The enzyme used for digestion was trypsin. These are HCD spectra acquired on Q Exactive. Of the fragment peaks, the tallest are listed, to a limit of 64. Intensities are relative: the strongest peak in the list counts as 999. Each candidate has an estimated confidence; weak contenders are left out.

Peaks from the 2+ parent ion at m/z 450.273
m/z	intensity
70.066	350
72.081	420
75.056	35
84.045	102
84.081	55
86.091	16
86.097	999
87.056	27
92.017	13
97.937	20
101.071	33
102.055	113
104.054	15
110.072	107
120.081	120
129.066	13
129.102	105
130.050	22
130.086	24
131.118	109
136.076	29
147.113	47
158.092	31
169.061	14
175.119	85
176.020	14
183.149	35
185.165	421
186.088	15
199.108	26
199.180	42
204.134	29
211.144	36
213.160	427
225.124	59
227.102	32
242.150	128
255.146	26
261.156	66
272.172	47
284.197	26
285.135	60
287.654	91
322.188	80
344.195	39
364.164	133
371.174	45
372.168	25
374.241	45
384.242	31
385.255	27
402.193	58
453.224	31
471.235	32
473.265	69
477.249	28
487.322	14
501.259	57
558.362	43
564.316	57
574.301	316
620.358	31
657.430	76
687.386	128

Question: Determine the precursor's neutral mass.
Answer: The m/z less the proton mass (1.00728), all multiplied by 2, is 898.531 Da.

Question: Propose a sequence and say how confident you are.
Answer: VLLPLC[+57.0215]GK (confidence 99%)

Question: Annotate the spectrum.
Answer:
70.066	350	imm(P)
72.081	420	imm(V)
75.056	35	?
84.045	102	?
84.081	55	imm(K-NH3)
86.091	16	?
86.097	999	imm(L/I)
87.056	27	?
92.017	13	?
97.937	20	?
101.071	33	?
102.055	113	?
104.054	15	?
110.072	107	?
120.081	120	?
129.066	13	?
129.102	105	y1-H2O
130.050	22	?
130.086	24	y1-NH3
131.118	109	?
136.076	29	?
147.113	47	y1
158.092	31	?
169.061	14	?
175.119	85	?
176.020	14	?
183.149	35	internal-LP-CO
185.165	421	a2
186.088	15	?
199.108	26	?
199.180	42	?
204.134	29	y2
211.144	36	internal-LP
213.160	427	b2
225.124	59	?
227.102	32	?
242.150	128	?
255.146	26	?
261.156	66	?
272.172	47	?
284.197	26	?
285.135	60	?
287.654	91	y5^2
322.188	80	?
344.195	39	y6^2
364.164	133	y3
371.174	45	internal-PLC[+57.0215]
372.168	25	?
374.241	45	?
384.242	31	?
385.255	27	?
402.193	58	?
453.224	31	?
471.235	32	?
473.265	69	?
477.249	28	y4
487.322	14	?
501.259	57	?
558.362	43	?
564.316	57	?
574.301	316	y5
620.358	31	?
657.430	76	?
687.386	128	y6

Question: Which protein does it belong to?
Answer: thiopurine S-methyltransferase (NEMVEDRAFT_v1g238963, A7RKP1), residues 56 to 63.

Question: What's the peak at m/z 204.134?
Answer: m/z 204.134 is due to y2, that is, the last 2 residues (GK), charge 1+.

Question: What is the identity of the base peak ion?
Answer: It is imm(L/I) at m/z 86.097: the immonium ion of leucine or isoleucine.